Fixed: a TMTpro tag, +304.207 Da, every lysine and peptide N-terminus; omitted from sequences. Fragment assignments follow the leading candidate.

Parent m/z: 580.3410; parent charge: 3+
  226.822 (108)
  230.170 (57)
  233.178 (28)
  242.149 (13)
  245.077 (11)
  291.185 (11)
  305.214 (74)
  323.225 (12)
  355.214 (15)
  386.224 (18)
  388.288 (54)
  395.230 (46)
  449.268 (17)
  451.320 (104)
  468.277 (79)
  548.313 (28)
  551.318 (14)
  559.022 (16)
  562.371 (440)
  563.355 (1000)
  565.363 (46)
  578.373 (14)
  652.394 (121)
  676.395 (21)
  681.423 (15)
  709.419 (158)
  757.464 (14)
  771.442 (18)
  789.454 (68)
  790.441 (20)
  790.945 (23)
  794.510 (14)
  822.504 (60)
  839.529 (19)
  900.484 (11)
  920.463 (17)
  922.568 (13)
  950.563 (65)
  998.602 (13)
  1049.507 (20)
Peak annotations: LQ internal 242.149, intact tag 305.214, y4-H2O++ 386.224, y4++ 395.230, y1+ 451.320, b1+ 468.277, b2-H2O+ 563.355, y2+ 565.363, y3+ 652.394, a3+ 681.423, b3+ 709.419, y4-H2O+ 771.442, y4+ 789.454, a4+ 794.510, b4+ 822.504, y5-NH3+ 900.484, a5+ 922.568, b5+ 950.563
Sequence: YLQLQHSNK (0.99)
Formula: C66[13C]14H129N17[15N]4O21
Precursor mass error: -0.6 ppm
Bonds covered: 7 of 8
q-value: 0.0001
Source protein: Uncharacterized protein (Bd3531, Q6MHL0)
Location: 116-124
Precursor neutral mass: 1738.001 Da

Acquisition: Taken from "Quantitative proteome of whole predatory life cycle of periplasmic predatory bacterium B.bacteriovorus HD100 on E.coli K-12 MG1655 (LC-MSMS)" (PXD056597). In terms of species, the sample is from Bdellovibrio bacteriovorus HD100. Experimental condition: strain: HD100 and K-12 MG1655; material: cell pellet; genotype: wild type; medium: Ca/HEPES buffer. The proteins had been digested by trypsin. Instrument used: Orbitrap Fusion Lumos.